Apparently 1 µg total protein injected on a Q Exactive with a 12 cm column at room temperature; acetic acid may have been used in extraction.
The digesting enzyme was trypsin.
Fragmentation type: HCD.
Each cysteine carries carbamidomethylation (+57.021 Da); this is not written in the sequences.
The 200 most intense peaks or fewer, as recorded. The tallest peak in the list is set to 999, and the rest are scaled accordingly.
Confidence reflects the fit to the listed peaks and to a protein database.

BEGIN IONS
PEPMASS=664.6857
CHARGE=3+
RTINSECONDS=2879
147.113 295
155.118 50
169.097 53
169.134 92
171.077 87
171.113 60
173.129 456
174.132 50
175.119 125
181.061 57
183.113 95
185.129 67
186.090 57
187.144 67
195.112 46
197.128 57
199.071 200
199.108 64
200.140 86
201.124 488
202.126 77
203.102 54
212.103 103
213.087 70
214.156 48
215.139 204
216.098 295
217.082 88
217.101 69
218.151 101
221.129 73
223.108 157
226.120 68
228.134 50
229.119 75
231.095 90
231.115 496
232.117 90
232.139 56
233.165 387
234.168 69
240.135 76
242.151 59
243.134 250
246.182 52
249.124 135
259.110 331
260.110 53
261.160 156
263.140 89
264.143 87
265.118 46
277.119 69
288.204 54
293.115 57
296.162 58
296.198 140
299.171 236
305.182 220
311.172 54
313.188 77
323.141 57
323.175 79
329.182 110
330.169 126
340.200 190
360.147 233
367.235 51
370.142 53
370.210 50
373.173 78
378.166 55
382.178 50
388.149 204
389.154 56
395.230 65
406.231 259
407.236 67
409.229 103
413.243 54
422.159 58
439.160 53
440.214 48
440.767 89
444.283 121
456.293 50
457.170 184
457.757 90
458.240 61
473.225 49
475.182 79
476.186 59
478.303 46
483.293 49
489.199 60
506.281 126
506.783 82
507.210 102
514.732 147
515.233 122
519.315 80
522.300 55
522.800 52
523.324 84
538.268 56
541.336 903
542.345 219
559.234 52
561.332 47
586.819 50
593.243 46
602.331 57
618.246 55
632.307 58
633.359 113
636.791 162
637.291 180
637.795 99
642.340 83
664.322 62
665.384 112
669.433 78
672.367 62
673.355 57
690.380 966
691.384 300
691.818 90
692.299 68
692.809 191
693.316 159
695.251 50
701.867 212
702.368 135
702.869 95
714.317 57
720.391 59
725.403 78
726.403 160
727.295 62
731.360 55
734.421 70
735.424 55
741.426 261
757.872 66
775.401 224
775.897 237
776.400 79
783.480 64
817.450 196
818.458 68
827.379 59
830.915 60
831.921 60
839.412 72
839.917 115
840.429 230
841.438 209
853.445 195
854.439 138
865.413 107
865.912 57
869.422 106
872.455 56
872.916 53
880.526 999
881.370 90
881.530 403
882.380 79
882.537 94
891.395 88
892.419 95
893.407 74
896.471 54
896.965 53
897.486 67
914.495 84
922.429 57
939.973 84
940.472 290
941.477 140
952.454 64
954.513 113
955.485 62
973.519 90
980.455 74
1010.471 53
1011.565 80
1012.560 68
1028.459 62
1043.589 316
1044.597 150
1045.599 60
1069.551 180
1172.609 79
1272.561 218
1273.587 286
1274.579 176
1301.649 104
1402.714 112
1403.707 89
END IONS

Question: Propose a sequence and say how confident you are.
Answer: LSLEFTEEYPNKPPTVK
Posterior probability: 99%

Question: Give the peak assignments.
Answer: 147.11 = y1, 173.13 = a2, 174.13 = a2 isotope, 183.11 = b2-H2O, 201.12 = b2, 202.13 = b2 isotope, 246.18 = y2, 296.16 = int PPT, 296.20 = b3-H2O, 330.17 = int SLE, 340.20 = int PNK, 378.17 = int EFT, 395.23 = int PPTV, 422.16 = int EEY, 440.77 = y8++, 444.28 = y4, 507.21 = int EFTE, 522.30 = y9++, 522.80 = y9++ isotope, 523.32 = y5-H2O, 541.34 = y5, 586.82 = y10++, 642.34 = y11-H2O++, 669.43 = y6, 673.36 = b6-H2O, 701.87 = y12++, 702.37 = y12++ isotope, 702.87 = y12++ 2nd isotope, 775.40 = y13++, 775.90 = y13++ isotope, 776.40 = y13++ 2nd isotope, 783.48 = y7, 830.92 = y14-H2O++, 839.92 = y14++, 865.41 = b15-NH3++, 865.91 = b15-NH3++ isotope, 880.53 = y8, 881.53 = y8 isotope, 882.54 = y8 2nd isotope, 896.47 = y15++, 896.97 = y15++ isotope, 939.97 = y16++, 1043.59 = y9, 1044.60 = y9 isotope, 1045.60 = y9 2nd isotope, 1402.71 = y12, 1403.71 = y12 isotope

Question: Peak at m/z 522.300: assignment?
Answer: m/z 522.300 is identified as y9++, representing the last 9 residues (YPNKPPTVK), charge 2+.

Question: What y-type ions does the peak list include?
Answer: y1, y2, y4, y5, y6, y7, y8, y9, y10, y12, y13, y14, y15 and y16.

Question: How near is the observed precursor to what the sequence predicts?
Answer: The calculated m/z equals 664.6823; accordingly, the error equals +5.1 ppm.